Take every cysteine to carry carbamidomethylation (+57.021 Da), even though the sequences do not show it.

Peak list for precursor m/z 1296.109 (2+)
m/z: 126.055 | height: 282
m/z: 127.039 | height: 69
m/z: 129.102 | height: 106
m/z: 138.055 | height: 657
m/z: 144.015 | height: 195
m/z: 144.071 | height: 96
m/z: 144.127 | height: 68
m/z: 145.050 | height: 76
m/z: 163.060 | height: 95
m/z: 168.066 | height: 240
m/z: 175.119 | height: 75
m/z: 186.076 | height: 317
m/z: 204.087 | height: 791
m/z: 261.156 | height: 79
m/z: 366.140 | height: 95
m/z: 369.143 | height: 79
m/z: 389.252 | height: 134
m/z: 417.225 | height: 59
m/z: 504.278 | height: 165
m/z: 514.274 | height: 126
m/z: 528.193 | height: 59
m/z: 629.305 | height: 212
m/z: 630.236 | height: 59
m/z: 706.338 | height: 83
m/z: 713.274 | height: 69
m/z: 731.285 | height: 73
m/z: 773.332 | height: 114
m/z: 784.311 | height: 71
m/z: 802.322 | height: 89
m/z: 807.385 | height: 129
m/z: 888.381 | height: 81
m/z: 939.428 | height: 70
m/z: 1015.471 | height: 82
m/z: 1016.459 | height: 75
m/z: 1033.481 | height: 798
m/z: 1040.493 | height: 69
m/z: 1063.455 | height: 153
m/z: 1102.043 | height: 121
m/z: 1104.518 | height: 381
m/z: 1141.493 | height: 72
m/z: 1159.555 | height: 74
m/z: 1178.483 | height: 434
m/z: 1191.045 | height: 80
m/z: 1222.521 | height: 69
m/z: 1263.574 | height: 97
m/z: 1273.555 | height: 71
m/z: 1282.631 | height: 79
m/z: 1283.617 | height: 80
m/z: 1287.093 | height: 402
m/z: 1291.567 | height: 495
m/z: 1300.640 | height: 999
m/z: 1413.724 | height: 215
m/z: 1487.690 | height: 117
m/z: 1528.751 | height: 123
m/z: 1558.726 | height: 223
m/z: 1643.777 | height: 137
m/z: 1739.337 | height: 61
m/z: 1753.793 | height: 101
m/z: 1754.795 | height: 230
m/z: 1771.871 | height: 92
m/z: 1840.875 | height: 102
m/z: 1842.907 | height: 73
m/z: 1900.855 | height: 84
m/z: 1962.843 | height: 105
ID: SADDSATTAKDDIPVAPETSDDKNK - confident, 99%
Calculated monoisotopic mass: 2590.1882 Da
Explained intensity: 56%
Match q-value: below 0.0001
Order not fixed by the main ion series: S1-D3, S5-T8, P14-V15, P17-E18, S20-D21, N24-K25
Marked peaks: y12+ (1300.640); y9+ (1033.481); b13+ (1291.567); b12+ (1178.483); precursor-H2O++ (1287.093); y10+ (1104.518); b16+ (1558.726); y13+ (1413.724); y4+ (504.278); b11+ (1063.455); y15+ (1643.777); y3+ (389.252); y7+ (807.385); y14+ (1528.751); y21++ (1102.043); b15+ (1487.690); y1-H2O+ (129.102); a13+ (1263.574); y16+ (1771.871); b9-H2O+ (802.322); y6+ (706.338); y9-H2O+ (1015.471); y12-NH3+ (1283.617); y2+ (261.156); y12-H2O+ (1282.631); y9-NH3+ (1016.459); y22++ (1159.555); y17+ (1842.907); b8-H2O+ (731.285); b13-H2O+ (1273.555); b7-H2O+ (630.236)

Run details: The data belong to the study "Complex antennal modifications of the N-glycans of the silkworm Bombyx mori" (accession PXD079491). Taxon: Bombyx mori. Protease: trypsin. Data were collected with HCD fragmentation on Q Exactive HF.